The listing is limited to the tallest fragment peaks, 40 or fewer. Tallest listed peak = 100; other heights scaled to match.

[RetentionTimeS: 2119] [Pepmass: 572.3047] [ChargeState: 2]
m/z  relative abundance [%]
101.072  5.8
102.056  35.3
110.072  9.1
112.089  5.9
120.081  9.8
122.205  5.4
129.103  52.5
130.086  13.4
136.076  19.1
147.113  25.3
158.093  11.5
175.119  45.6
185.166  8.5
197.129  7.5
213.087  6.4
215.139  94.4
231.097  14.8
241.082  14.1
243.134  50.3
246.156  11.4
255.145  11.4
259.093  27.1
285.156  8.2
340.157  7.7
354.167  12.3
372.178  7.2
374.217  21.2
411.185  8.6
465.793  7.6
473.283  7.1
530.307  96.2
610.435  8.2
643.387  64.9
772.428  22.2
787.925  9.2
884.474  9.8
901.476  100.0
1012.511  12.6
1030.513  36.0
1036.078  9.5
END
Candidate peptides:
* IEEELGVQAR (0.99)
Chemical formula: C48H82N14O18
Share of listed intensity explained: 75%
Bond coverage: 9 of 9
Protein match: Enolase (eno, A0AAE6M6D2)
Order not fixed by the main ion series: none
Fragment matches: y1 (175.12) | y2 (246.16) | y3 (374.22) | y4 (473.28) | y5 (530.31) | y6 (643.39) | y7 (772.43) | y8 (901.48) | y9 (1030.51) | b2 (243.13) | b3 (372.18) | y1-NH3 (158.09) | y9-H2O (1012.51) | b3-H2O (354.17) | a2 (215.14) | int. EE-CO (231.10) | int. EE-H2O (241.08) | int. EE (259.09) | int. GVQ (285.16) | imm Q (101.07) | imm E (102.06)

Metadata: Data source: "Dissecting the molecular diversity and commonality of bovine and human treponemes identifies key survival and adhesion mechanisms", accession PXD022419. Sample details: material: cell pellet. The enzyme used for digestion was trypsin. The peptides were measured on Q Exactive.